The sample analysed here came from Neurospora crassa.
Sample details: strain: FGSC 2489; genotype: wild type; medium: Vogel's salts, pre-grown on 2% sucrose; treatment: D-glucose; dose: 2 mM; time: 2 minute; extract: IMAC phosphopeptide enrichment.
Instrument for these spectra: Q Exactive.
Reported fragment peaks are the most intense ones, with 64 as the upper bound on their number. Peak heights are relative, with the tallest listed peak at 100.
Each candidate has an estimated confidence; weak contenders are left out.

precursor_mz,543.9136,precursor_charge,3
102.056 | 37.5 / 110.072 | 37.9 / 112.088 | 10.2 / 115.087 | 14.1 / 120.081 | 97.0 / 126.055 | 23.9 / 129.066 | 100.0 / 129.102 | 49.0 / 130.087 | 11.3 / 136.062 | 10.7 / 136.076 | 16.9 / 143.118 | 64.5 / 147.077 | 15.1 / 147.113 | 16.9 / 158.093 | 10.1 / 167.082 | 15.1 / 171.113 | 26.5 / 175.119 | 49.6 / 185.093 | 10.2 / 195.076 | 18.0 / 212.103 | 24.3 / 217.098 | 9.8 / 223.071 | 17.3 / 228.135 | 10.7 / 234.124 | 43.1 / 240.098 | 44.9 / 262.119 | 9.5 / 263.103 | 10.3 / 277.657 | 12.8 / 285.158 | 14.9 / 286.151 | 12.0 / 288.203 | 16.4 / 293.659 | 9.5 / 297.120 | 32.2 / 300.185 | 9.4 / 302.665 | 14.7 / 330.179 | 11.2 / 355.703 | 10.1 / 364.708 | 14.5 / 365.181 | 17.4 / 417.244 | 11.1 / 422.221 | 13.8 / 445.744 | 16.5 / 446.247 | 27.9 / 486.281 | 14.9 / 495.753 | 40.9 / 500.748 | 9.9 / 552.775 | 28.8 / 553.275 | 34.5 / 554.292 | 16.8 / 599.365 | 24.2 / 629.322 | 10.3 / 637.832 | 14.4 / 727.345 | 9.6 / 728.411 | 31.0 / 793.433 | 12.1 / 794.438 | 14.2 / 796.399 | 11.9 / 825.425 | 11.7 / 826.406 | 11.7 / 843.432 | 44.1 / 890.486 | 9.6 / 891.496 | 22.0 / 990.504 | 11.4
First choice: EQGLNFDELRNS(+79.97)K
Probability: 0.99
Molecular formula: C65H105N20O27P | Calculated monoisotopic mass: 1628.7196 Da | Neutral mass: 1628.719 Da | Residues whose order the peaks leave open: E1-D7, E8-S12
Matched peaks:
mz,ion
102.056,a1
112.088,R-NH3 immonium
120.081,F immonium
129.102,y1-H2O
130.087,y1-NH3
147.113,y1
240.098,b2-H2O
285.158,internal GLN
297.120,b3-H2O
300.185,y5-H3PO4++
330.179,y3-H3PO4
364.708,y6-H3PO4++
422.221,y7-H3PO4++
486.281,y4-H3PO4
495.753,y8-H3PO4++
552.775,y9-H3PO4++
553.275,y9-H3PO4++ isotope
599.365,y5-H3PO4
637.832,y11-H3PO4++
728.411,y6-H3PO4
826.406,y6
843.432,y7-H3PO4
990.504,y8-H3PO4